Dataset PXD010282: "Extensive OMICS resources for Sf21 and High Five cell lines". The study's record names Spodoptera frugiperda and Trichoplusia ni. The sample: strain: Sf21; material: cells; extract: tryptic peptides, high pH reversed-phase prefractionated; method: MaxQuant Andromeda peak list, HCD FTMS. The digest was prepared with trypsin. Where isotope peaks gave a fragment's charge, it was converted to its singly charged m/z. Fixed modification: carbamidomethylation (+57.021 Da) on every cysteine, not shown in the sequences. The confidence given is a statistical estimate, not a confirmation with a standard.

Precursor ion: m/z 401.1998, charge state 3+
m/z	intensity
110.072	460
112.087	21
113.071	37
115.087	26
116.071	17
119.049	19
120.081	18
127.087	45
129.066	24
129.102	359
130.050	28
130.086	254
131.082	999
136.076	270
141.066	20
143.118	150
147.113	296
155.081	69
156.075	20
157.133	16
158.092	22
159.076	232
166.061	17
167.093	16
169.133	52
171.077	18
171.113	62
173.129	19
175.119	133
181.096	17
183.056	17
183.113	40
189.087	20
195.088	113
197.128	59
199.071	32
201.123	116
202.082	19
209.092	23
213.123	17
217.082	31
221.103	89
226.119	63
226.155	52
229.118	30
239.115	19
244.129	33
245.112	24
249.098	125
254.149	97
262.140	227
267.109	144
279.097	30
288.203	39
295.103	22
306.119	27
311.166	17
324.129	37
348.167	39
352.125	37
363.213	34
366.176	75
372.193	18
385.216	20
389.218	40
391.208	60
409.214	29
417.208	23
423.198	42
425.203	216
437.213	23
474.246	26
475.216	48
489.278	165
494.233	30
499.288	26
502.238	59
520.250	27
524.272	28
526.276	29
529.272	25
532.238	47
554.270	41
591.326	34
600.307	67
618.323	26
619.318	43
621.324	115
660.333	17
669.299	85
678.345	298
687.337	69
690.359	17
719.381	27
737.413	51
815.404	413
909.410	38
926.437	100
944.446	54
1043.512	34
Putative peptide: SAVEHGPVYDK
Probability correct: 99%
Formula: C53H80N14O18 | Theoretical neutral mass: 1200.5775 Da | Matched intensity: 74% | Precursor neutral mass: 1200.578 Da | Stretches of unproven order: S1-A2
Peak identities: 131.082 is a2, 110.072 is immonium H, 815.404 is y7, 129.102 is y1-18, 678.345 is y6, 147.113 is y1, 136.076 is immonium Y, 130.086 is y1-17, 159.076 is b2, 262.140 is y2, 425.203 is y3, 143.118 is internal-AV-28, 267.109 is internal-EH, 249.098 is internal-EH-18, 201.123 is internal-VE-28, 621.324 is y5, 195.088 is internal-HG, 926.437 is y8-18, 254.149 is internal-GPV, 366.176 is internal-VEH, 155.081 is internal-GP, 171.113 is internal-AV, 391.208 is internal-HGPV, 197.128 is internal-PV, 944.446 is y8, 169.133 is internal-PV-28, 475.216 is internal-PVYD, 127.087 is internal-GP-28, 423.198 is internal-VEHG, 348.167 is internal-VEH-18, 324.129 is internal-EHG, 1043.512 is y9, 244.129 is y2-18, 229.118 is internal-VE, 279.097 is internal-YD, 524.272 is y4, 306.119 is internal-EHG-18, 245.112 is y2-17, 437.213 is internal-AVEH, 141.066 is b2-18, 239.115 is internal-EH-28, 660.333 is y6-18, 311.166 is y5^2, 167.093 is internal-HG-28